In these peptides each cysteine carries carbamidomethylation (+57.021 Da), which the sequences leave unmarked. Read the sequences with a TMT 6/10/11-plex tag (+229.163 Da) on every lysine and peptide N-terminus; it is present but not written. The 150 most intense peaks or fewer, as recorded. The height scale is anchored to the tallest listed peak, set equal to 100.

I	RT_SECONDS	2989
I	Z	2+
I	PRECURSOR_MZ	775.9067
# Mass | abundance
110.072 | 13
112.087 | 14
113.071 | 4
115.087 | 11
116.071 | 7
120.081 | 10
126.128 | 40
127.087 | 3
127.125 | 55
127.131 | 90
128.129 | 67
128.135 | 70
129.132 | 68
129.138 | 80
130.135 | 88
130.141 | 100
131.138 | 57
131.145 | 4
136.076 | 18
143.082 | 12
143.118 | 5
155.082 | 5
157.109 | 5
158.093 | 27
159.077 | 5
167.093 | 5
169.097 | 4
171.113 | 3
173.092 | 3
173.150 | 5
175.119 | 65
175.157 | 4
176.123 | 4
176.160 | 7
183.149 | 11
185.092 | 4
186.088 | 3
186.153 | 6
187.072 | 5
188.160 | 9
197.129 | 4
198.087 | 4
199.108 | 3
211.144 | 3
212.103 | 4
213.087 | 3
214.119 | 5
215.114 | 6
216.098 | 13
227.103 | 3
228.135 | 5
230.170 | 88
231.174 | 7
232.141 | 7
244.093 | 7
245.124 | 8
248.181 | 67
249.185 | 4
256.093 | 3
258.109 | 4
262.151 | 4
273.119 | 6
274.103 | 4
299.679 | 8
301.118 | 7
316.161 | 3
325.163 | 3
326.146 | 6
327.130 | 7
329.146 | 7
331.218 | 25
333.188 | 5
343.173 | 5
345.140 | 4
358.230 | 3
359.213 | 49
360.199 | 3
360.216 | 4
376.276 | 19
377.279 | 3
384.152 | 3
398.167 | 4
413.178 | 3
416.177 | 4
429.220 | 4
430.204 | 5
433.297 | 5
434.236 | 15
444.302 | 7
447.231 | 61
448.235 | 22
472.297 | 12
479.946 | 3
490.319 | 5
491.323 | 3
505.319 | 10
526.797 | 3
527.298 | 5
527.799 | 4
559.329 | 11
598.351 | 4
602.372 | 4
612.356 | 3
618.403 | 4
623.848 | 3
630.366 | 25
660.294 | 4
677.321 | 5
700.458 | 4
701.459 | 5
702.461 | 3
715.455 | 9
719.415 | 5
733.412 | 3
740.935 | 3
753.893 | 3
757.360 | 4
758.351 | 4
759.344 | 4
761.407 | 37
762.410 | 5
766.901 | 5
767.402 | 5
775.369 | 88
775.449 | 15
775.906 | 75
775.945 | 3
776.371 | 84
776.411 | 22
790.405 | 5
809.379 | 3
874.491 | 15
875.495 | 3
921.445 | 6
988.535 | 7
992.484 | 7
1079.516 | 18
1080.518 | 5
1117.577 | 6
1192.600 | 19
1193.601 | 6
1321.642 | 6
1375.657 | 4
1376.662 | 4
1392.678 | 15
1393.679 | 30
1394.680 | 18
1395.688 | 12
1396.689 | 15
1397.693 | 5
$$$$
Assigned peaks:
m/z 175.119: y1
m/z 262.151: y2
m/z 333.188: y3
m/z 434.236: y4
m/z 677.321: y6
m/z 790.405: y7
m/z 921.445: y8
m/z 992.484: y9
m/z 1079.516: y10
m/z 1192.600: y11
m/z 359.213: b1
m/z 472.297: b2
m/z 559.329: b3
m/z 630.366: b4
m/z 761.407: b5
m/z 874.491: b6
m/z 988.535: b7
m/z 1117.577: b8
m/z 157.109: y1-H2O
m/z 158.093: y1-NH3
m/z 245.124: y2-NH3
m/z 316.161: y3-NH3
m/z 660.294: y6-NH3
m/z 612.356: b4-H2O
m/z 331.218: a1
m/z 444.302: a2
m/z 602.372: a4
m/z 733.412: a5
m/z 766.901: precursor-H2O²⁺
m/z 775.906: precursor²⁺
m/z 327.130: internal NET-H2O
m/z 345.140: internal NET
m/z 416.177: internal NETA
m/z 112.087: R-NH3 immonium
m/z 230.170: tag ion
m/z 126.128: reporter
m/z 127.125: reporter
m/z 127.131: reporter
m/z 128.129: reporter
m/z 128.135: reporter
m/z 129.132: reporter
m/z 129.138: reporter
m/z 130.135: reporter
m/z 130.141: reporter
m/z 131.138: reporter
m/z 131.145: reporter
m/z 176.123: y1 13C
m/z 231.174: tag ion 13C
m/z 360.216: b1 13C
m/z 762.410: b5 13C
m/z 767.402: precursor-H2O²⁺ 13C
m/z 776.411: precursor²⁺ 13C
m/z 875.495: b6 13C
m/z 1080.518: y10 13C
m/z 1193.601: y11 13C
Putative peptide: EISAMINETASR (almost certain)
Mods: only the fixed ones | Elemental formula: C61[13C]4H112N17[15N]O23S | Precursor error: +1.0 ppm | Bond coverage: 11 of 11 | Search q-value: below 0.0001 | Precursor neutral mass: 1549.799 Da | Order taken from the database: none

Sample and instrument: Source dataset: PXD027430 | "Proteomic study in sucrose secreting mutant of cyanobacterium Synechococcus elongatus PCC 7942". Species of origin: Synechococcus elongatus PCC 7942 = FACHB-805. The sample: strain: PCC 7942. Digestion: trypsin. Measured on Q Exactive HF.